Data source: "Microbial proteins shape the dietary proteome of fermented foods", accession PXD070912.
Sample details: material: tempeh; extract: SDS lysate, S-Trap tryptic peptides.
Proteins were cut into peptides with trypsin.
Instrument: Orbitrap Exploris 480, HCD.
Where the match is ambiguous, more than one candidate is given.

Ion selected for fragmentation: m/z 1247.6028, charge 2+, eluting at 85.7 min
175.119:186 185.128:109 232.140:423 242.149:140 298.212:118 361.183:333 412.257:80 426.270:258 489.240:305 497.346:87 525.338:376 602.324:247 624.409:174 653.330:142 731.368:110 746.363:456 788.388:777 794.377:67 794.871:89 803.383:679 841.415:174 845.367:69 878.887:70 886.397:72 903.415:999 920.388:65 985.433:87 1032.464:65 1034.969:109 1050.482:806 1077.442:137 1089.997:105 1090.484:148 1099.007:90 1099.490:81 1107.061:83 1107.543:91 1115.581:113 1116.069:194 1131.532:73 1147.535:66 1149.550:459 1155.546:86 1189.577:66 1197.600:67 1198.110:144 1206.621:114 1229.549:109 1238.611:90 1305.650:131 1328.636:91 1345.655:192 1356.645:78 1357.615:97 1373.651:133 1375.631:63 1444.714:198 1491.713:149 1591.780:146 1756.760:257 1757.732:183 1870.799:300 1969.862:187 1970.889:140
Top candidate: ALIQVVNC[+47.9847]NGERVFDGELQEGR
Assignment confidence: probable, 90%
Modifications: trioxidation on C8; Precursor mass error: -0.3 ppm; Matched intensity: 79%; Bond coverage: 19 of 21; Measured neutral mass: 2493.191 Da
Ions assigned: 175.119 -> y1, 185.128 -> b2, 232.140 -> y2, 242.149 -> int IQ, 298.212 -> b3, 361.183 -> y3, 426.270 -> b4, 489.240 -> y4, 497.346 -> a5, 525.338 -> b5, 602.324 -> y5, 624.409 -> b6, 653.330 -> y11++, 731.368 -> y6, 746.363 -> y13++, 788.388 -> y7, 794.377 -> y14-H2O++, 794.871 -> y14-NH3++, 803.383 -> y14++, 878.887 -> y15++, 903.415 -> y8, 985.433 -> y17++, 1032.464 -> y9-H2O, 1034.969 -> y18++, 1050.482 -> y9, 1089.997 -> y19-H2O++, 1090.484 -> y19-NH3++, 1099.007 -> y19++, 1131.532 -> y10-H2O, 1149.550 -> y10, 1155.546 -> y20++, 1305.650 -> y11, 1345.655 -> b12, 1444.714 -> b13, 1491.713 -> y13, 1591.780 -> b14, 1756.760 -> y15, 1870.799 -> y16, 1969.862 -> y17